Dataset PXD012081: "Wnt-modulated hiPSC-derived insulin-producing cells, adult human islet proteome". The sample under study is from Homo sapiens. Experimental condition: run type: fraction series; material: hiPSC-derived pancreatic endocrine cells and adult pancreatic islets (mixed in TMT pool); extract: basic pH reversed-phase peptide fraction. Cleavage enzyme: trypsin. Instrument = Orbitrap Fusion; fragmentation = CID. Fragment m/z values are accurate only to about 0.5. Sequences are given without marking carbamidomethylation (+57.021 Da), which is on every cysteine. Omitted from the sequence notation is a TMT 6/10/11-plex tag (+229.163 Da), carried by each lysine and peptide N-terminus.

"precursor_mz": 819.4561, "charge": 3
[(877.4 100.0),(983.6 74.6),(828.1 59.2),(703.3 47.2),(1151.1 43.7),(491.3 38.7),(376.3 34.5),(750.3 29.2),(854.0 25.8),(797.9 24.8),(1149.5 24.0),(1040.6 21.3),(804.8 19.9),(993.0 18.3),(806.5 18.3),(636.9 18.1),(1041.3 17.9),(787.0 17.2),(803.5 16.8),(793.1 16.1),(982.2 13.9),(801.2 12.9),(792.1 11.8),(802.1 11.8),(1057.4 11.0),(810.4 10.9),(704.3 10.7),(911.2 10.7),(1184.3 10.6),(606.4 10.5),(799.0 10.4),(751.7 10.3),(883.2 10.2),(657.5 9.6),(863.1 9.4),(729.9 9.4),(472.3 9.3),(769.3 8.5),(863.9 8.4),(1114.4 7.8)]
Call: IEYDTFGELKVPN(+0.98)DK, 99%
Chemical formula: C104[13C]12H181N20[15N]3O34
Precursor error: +0.4 ppm
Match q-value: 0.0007
Protein's organism: Homo sapiens
Measured neutral mass: 2455.346 Da
Residues the ladder does not order: Y3-D4, G7-E8, L9-K10
Matched peaks: 376.3: y1 | 472.3: b2 | 491.3: y2 | 606.4: y3 | 636.9: y7 2+ | 703.3: y4 | 704.3: y4 M+1 | 729.9: y9 2+ | 750.3: b4 | 803.5: y10 2+ | 828.1: b10 2+ | 854.0: y11 2+ | 877.4: b11 2+ | 983.6: b13 2+ | 993.0: y13 2+ | 1041.3: b14 2+ | 1057.4: y14 2+